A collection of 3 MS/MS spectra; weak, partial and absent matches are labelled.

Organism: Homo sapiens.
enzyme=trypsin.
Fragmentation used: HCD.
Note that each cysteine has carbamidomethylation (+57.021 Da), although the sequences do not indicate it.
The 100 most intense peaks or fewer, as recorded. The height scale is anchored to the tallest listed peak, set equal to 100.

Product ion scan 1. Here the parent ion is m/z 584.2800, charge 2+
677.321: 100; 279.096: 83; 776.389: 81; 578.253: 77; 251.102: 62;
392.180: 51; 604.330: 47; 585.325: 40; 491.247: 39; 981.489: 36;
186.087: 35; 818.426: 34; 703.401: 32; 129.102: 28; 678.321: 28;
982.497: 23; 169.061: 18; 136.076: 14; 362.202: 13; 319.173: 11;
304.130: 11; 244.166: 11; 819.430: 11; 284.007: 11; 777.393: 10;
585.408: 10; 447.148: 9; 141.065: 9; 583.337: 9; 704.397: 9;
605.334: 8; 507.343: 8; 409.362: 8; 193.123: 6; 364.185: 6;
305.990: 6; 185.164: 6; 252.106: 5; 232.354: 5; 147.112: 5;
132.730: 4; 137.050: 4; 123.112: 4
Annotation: 147.11 [y_1], 362.20 [y_3], 491.25 [y_4], 604.33 [y_5], 703.40 [y_6], 818.43 [y_7], 981.49 [y_8], 186.09 [b_2], 129.10 [y_1-18], 169.06 [b_2-17], 447.15 [b_4-17], 136.08 [immonium Y], 605.33 [y_5 iso1], 819.43 [y_7 iso1], 982.50 [y_8 iso1]
Ranked matches: {"ANYDVLESQK with an M+1 precursor": "low, 55%", "AN(+0.98)YDVLESQK": "very low, 35%"}
The 1 Da shift has two readings: isotope or deamidation.
From protein: 26S proteasome non-ATPase regulatory subunit 9 (PSMD9, O00233) | Precursor neutral mass: 1166.545 Da (M+1 peak)

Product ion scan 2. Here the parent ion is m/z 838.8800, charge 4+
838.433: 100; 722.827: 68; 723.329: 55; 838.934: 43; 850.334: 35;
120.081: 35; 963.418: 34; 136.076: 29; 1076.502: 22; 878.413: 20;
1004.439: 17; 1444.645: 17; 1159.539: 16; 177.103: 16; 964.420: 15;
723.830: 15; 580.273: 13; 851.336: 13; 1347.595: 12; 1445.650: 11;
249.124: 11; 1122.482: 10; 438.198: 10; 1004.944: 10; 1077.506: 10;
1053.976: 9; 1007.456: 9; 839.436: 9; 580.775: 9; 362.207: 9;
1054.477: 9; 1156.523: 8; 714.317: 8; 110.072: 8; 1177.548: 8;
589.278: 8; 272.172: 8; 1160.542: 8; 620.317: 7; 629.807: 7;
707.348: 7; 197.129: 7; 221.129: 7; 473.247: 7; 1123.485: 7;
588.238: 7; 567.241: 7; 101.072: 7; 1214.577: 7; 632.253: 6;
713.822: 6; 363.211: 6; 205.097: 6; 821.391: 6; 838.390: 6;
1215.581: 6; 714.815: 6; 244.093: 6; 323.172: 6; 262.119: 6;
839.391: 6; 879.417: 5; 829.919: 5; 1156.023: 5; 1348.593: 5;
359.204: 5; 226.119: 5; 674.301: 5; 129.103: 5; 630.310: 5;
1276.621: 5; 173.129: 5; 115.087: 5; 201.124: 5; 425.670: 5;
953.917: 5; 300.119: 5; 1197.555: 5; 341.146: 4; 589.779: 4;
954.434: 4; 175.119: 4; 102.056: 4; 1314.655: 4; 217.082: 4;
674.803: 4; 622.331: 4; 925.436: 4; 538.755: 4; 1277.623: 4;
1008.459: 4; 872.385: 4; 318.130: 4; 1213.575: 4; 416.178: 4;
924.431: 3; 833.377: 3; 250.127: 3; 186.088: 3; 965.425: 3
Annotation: 175.12 [y_1], 272.17 [y_2], 359.20 [y_3], 473.25 [y_4], 620.32 [y_5], 707.35 [y_6], 821.39 [y_7], 878.41 [y_8], 1007.46 [y_9], 1122.48 [y_10], 1347.60 [y_12], 674.30 [y_12^2+], 1444.65 [y_13], 722.83 [y_13^2+], 588.24 [b_5], 850.33 [b_7], 425.67 [b_7^2+], 963.42 [b_8], 1076.50 [b_9], 538.76 [b_9^2+], 1177.55 [b_10], 589.28 [b_10^2+], 1276.62 [b_11], 954.43 [b_17^2+], 713.82 [y_13-18^2+], 714.32 [y_13-17^2+], 1159.54 [b_10-18], 580.27 [b_10-18^2+], 629.81 [b_11-18^2+], 173.13 [internal TV-28], 186.09 [internal AN], 201.12 [internal TV], 217.08 [internal SE], 226.12 [internal PQ], 244.09 [internal NE], 262.12 [internal FN], 300.12 [internal SET-18], 318.13 [internal SET], 323.17 [internal PPQ], 341.15 [internal NEP], 416.18 [internal ETAN], 438.20 [internal NEPP], 567.24 [internal PPQDE], 101.07 [immonium Q], 102.06 [immonium E], 120.08 [immonium F], 580.78 [b_10-18^2+ iso1], 589.78 [b_10^2+ iso1], 630.31 [b_11-18^2+ iso1], 674.80 [y_12^2+ iso1], 714.82 [y_13-17^2+ iso1], 723.33 [y_13^2+ iso1], 723.83 [y_13^2+ iso2], 851.34 [b_7 iso1], 879.42 [y_8 iso1], 964.42 [b_8 iso1], 965.43 [b_8 iso2], 1008.46 [y_9 iso1], 1077.51 [b_9 iso1], 1123.49 [y_10 iso1], 1160.54 [b_10-18 iso1], 1277.62 [b_11 iso1], 1348.59 [y_12 iso1], 1445.65 [y_13 iso1]
Ranked matches: {"RDNSDFDLLTVSETANEPPQDEGNSFNSPR with an M+1 precursor": "medium, 75%", "RDNSDFDLLTVSETAN(+0.98)EPPQDEGNSFNSPR": "very low, 15%"}
The 1 Da shift has two readings: isotope or deamidation.
From protein: Eukaryotic translation initiation factor 3 subunit D (EIF3D, O15371) | Precursor neutral mass: 3351.491 Da (M+1 peak)

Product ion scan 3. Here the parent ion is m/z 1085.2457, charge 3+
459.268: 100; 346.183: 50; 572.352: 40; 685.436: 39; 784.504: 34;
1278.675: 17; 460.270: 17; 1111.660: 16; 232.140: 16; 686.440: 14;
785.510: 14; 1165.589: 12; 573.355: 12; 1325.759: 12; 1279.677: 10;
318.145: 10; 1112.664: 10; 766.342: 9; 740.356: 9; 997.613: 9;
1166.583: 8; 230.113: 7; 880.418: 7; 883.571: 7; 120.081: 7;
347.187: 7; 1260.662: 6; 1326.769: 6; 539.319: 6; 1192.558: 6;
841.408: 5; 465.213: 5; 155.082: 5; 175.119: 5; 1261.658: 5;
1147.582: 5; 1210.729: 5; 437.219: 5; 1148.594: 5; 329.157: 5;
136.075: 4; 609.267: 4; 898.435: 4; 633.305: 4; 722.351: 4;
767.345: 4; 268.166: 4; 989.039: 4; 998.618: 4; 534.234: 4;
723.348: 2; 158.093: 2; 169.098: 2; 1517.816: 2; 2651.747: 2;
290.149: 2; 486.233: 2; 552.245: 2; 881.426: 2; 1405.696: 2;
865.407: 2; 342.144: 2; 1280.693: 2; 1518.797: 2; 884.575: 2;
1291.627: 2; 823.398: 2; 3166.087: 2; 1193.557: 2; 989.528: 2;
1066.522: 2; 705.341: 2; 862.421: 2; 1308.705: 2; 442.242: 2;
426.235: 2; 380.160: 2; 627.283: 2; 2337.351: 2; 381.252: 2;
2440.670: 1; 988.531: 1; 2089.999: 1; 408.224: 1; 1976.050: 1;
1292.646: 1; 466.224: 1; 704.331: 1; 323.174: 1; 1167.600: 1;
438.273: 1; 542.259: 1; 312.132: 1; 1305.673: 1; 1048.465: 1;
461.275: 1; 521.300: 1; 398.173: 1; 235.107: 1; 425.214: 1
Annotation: 175.12 [y_1], 232.14 [y_2], 346.18 [y_3], 459.27 [y_4], 572.35 [y_5], 685.44 [y_6], 784.50 [y_7], 883.57 [y_8], 997.61 [y_9], 1111.66 [y_10], 1210.73 [y_11], 1325.76 [y_12], 1976.05 [y_18], 988.53 [y_18^2+], 230.11 [b_2], 627.28 [b_5], 740.36 [b_6], 841.41 [b_7], 898.44 [b_8], 1066.52 [b_10], 1165.59 [b_11], 1278.68 [b_12], 158.09 [y_1-17], 329.16 [y_3-17], 442.24 [y_4-17], 609.27 [b_5-18], 722.35 [b_6-18], 823.40 [b_7-18], 880.42 [b_8-18], 1147.58 [b_11-18], 1260.66 [b_12-18], 155.08 [internal GP], 169.10 [internal PA], 235.11 [internal SF], 268.17 [internal PAV], 318.15 [internal PGY], 380.16 [internal YSF-18], 381.25 [internal PAVI], 398.17 [internal YSF], 465.21 [internal PGYF], 552.25 [internal PGYFS], 120.08 [immonium F], 136.08 [immonium Y], 347.19 [y_3 iso1], 460.27 [y_4 iso1], 461.28 [y_4 iso2], 573.36 [y_5 iso1], 686.44 [y_6 iso1], 723.35 [b_6-18 iso1], 785.51 [y_7 iso1], 881.43 [b_8-18 iso1], 884.58 [y_8 iso1], 998.62 [y_9 iso1], 1112.66 [y_10 iso1], 1148.59 [b_11-18 iso1], 1166.58 [b_11 iso1], 1261.66 [b_12-18 iso1], 1279.68 [b_12 iso1], 1326.77 [y_12 iso1]
Ranked matches: {"TQYSFITGPAVIPGYFSVDVNNVVLILNGR": "high, 99%"}
Monoisotopic mass: 3252.7183 Da | From protein: Ribitol-5-phosphate xylosyltransferase 1 (RXYLT1, Q9Y2B1) | Precursor neutral mass: 3252.715 Da | Order not shown by the fragments: T1-Q2, Y3-F5, P9-A10, P13-V18